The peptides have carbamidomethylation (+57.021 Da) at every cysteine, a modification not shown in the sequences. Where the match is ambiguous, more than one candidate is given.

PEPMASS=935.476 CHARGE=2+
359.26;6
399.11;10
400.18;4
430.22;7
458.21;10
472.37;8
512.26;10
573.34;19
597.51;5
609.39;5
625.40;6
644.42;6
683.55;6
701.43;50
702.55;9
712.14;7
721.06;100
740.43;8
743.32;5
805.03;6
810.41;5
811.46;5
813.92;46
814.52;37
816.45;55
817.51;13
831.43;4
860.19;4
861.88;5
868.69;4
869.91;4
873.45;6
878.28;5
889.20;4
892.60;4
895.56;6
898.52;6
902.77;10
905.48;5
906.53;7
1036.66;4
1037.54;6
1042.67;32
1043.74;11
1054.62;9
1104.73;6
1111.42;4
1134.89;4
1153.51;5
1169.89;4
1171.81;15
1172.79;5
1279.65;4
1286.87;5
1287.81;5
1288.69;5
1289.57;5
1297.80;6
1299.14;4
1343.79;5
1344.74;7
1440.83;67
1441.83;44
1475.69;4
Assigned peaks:
ion	m/z
y_3	359.26
b_3	430.22
y_4	472.37
y_5	573.34
y_6	644.42
y_7-H2O	683.55
y_7	701.43
y_7 M+1	702.55
y_14++	721.06
b_7-H2O	810.41
b_7-NH3	811.46
y_15++	813.92
y_8	816.45
y_8 M+1	817.51
b_9-H2O	1036.66
b_9-NH3	1037.54
y_10	1042.67
y_10 M+1	1043.74
b_9	1054.62
y_11	1171.81
y_11 M+1	1172.79
b_12-H2O	1279.65
y_12	1286.87
y_12 M+1	1287.81
y_13	1343.79
y_14	1440.83
y_14 M+1	1441.83
Putative peptide: ENWPGDEIIDGATLALR
Probability correct: 99%
Modified residues: none | Monoisotopic mass: 1868.9268 Da | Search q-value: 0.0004 | From protein: Thioredoxin reductase (trxB, Q601C1) | Protein positions: 48-64 | Species: Mesomycoplasma hyopneumoniae | Peptide ends: one end was not made by the enzyme | Order not shown by the fragments: E1-N2, A15-R17

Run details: The study covers Mesomycoplasma hyopneumoniae 232 and Mycoplasma feriruminatoris. The sample: strain: 232; material: cells; medium: Hayflick medium without glucose with 0.5% sodium pyruvate; time: 48 h growth. Digestion enzyme: trypsin. Which instrument and fragmentation? LTQ Orbitrap Velos and CID. MS2 resolution: low (0.5 m/z tolerance).